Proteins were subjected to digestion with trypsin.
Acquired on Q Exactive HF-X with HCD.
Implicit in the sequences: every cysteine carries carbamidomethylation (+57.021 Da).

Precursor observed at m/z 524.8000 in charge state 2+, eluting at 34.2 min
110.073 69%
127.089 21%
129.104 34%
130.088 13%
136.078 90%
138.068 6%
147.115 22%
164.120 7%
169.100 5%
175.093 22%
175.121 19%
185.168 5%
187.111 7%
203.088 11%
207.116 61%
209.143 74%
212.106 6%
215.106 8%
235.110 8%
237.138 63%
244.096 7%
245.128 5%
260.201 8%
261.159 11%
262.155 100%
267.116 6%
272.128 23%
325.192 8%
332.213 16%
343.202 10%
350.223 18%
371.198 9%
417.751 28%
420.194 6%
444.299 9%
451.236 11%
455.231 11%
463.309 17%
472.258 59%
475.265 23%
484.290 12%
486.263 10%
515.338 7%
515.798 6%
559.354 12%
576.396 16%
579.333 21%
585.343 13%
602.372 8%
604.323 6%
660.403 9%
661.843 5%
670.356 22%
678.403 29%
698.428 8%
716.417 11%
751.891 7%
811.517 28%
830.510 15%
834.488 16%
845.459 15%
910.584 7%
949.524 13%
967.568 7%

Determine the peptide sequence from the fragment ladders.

Precursor (2+) at m/z 524.8000: neutral mass 1047.585 Da.

y series, C-terminal end first, starting from the mass of water plus a proton (19.018):
y1 175.121: +156.103 = R
y3 451.236: +276.115 = a gap that may be E + F (this step gives no order)
y4 579.333: +128.097 = K
y5 678.403: +99.070 = V
y ion 834.488: +156.085 = a gap that may be R, or G + V (this step gives no order)
y ion 949.524: +115.036 = D
Mass difference, last y ion to MH+: 99.07 = V

In the b series, reading runs from the N-terminus and begins at a proton (1.007):
b2 215.106: +214.099 = a gap that may be D + V (this step gives no order)
b3 272.128: +57.022 = G
b4 371.198: +99.070 = V

What the steps support is VDGVVK<276.115>R; they leave the rest open.

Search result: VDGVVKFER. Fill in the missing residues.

FE weighs 276.111, for the gap of 276.115.
The whole peptide comes to 1047.571 Da, against 1047.585 measured.

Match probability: 99%
Interpreted peaks:
y1 175.12
y3 451.24
y4 579.33
y5 678.40
y7 834.49
y7^2 417.75
y8 949.52
y8^2 475.27
b2 215.11
b3 272.13
b4 371.20
a2 187.11
a4 343.20
precursor-H2O^2 515.80
Probable second peptide in the scan: HVIILPNNK, 2+, precursor 524.33. Ions: y1 147.12, b2 237.14, y2 261.16, b3 350.22, b4 463.31, y4 472.26, b5 576.40, y5 585.34, y6 698.43, y7 811.52, y8 910.58